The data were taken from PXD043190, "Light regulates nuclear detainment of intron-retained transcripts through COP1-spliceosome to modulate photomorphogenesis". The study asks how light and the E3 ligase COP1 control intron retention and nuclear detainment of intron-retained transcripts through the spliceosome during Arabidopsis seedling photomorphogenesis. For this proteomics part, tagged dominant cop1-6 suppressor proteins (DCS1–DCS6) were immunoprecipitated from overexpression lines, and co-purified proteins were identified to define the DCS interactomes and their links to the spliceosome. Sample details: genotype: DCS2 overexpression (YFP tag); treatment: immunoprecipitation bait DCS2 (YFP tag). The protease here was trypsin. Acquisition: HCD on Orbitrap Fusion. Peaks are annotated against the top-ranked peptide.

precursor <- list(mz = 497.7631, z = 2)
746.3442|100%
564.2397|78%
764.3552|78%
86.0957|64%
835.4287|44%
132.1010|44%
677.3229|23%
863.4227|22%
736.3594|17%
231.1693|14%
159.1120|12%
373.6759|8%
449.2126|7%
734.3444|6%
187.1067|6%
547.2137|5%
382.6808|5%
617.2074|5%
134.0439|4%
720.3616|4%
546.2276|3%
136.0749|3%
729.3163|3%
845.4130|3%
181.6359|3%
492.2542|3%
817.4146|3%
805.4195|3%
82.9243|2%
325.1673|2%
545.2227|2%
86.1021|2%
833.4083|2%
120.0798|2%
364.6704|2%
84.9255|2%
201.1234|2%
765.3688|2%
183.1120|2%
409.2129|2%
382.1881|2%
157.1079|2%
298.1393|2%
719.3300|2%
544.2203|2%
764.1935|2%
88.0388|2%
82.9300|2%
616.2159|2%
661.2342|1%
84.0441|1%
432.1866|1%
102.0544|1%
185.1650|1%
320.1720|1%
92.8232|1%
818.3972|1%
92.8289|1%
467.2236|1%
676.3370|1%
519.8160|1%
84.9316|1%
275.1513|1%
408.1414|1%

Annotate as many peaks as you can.
132.10 -> y1 +L; 231.17 -> y2 +V; 320.17 -> b2 +RY; 449.21 -> b3 +E; 564.24 -> b4 +D; 677.32 -> b5 +I; 764.36 -> b6 +S; 382.68 -> b6^2+; 863.42 -> b7 +V; 432.19 -> b3-NH3; 546.23 -> b4-H2O; 547.21 -> b4-NH3; 746.34 -> b6-H2O; 373.68 -> b6-H2O^2+; 845.41 -> b7-H2O; 736.36 -> a6; 835.43 -> a7; 159.11 -> internal SV-CO; 183.11 -> internal IS-H2O; 187.11 -> internal SV; 201.12 -> internal IS; 408.14 -> internal YED; 84.04 -> imm. E-H2O; 86.10 -> imm. L/I; 88.04 -> imm. D; 102.05 -> imm. E; 136.07 -> imm. Y

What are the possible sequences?
1. RYEDISVL	confident

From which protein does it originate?
Cytochrome b-c1 complex subunit 9, mitochondrial (QCR9, Q9LXJ2), residues 58 to 65.

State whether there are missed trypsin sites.
missed=1; after R1.

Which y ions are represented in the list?
y1 and y2.